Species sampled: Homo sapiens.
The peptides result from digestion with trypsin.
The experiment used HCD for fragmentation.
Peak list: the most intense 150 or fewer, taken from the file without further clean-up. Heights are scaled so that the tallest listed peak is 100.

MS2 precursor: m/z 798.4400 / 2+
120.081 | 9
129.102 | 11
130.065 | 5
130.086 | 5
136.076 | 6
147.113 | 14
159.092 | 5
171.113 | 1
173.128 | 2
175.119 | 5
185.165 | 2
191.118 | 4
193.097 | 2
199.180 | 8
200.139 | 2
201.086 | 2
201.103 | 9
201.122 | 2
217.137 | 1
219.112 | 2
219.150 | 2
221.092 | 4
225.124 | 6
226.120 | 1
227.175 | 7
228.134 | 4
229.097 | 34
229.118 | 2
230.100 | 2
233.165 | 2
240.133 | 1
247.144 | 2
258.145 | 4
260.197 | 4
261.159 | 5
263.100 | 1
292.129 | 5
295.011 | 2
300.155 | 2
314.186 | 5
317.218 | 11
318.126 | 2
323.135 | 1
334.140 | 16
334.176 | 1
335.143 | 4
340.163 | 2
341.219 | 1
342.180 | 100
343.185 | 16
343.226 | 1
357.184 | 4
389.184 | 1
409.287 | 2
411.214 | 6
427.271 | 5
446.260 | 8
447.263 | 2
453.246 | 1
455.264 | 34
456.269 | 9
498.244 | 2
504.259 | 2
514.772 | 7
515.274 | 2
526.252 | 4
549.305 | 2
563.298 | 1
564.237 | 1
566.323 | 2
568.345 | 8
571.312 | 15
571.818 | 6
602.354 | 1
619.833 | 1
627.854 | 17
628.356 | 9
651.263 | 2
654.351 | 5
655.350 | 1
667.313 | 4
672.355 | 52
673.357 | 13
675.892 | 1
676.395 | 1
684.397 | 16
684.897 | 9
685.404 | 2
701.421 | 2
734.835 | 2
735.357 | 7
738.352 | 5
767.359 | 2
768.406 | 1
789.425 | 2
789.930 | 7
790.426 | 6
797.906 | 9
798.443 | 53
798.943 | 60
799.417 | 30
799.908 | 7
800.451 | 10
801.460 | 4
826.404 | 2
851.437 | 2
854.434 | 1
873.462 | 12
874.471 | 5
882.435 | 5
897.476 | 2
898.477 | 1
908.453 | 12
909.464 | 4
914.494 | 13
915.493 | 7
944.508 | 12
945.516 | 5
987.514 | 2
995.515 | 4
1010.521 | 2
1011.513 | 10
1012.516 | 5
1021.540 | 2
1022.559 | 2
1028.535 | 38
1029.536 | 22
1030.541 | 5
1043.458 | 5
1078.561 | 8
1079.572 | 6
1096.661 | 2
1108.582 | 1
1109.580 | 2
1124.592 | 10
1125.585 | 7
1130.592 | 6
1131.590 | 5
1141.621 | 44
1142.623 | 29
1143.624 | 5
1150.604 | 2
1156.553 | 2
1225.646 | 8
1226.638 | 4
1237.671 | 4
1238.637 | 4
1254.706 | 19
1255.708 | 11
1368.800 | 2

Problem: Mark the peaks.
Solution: 147.113 y1 +K | 260.197 y2 +L | 317.218 y3 +G | 446.260 y4 +E | 672.355 y6 +PE | 800.451 y7 +K | 914.494 y8 +N | 1028.535 y9 +N | 514.772 y9(2+) | 1141.621 y10 +I | 571.312 y10(2+) | 1254.706 y11 +I | 627.854 y11(2+) | 684.397 y12(2+) +L | 229.097 b1 +[Acetyl]-W | 342.180 b2 +L | 455.264 b3 +I | 568.345 b4 +I | 129.102 y1-18 | 130.086 y1-17 | 654.351 y6-18 | 1010.521 y9-18 | 1011.513 y9-17 | 1124.592 y10-17 | 1237.671 y11-17 | 201.103 a1 | 314.186 a2 | 427.271 a3 | 789.930 prec-17(2+) | 798.443 prec(2+) | 171.113 internal GL | 199.180 internal LI-28 | 200.139 internal IN-28 | 227.175 internal LI | 228.134 internal IN | 300.155 internal EGL | 341.219 internal IIN | 357.184 internal NNK | 526.252 internal PEEGL | 159.092 imm(W) | 230.100 b1+i | 343.185 b2+i | 447.263 y4+i | 456.269 b3+i | 515.274 y9(2+)+i | 571.818 y10(2+)+i | 628.356 y11(2+)+i | 655.350 y6-18+i | 673.357 y6+i | 684.897 y12(2+)+i | 685.404 y12(2+)+2i | 790.426 prec-17(2+)+i | 798.943 prec(2+)+i | 801.460 y7+i | 915.493 y8+i | 1012.516 y9-17+i | 1029.536 y9+i | 1030.541 y9+2i | 1142.623 y10+i | 1143.624 y10+2i | 1255.708 y11+i

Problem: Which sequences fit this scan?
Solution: [Acetyl]-WLIINNKPEEGLK
Estimated probability: 99%

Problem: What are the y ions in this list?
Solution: y1, y2, y3, y4, y6, y7, y8, y9, y10, y11 and y12.

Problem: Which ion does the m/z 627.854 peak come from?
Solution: m/z: 627.854 | Ion: y11(2+) | Description: the last 11 residues (IINNKPEEGLK), charge 2+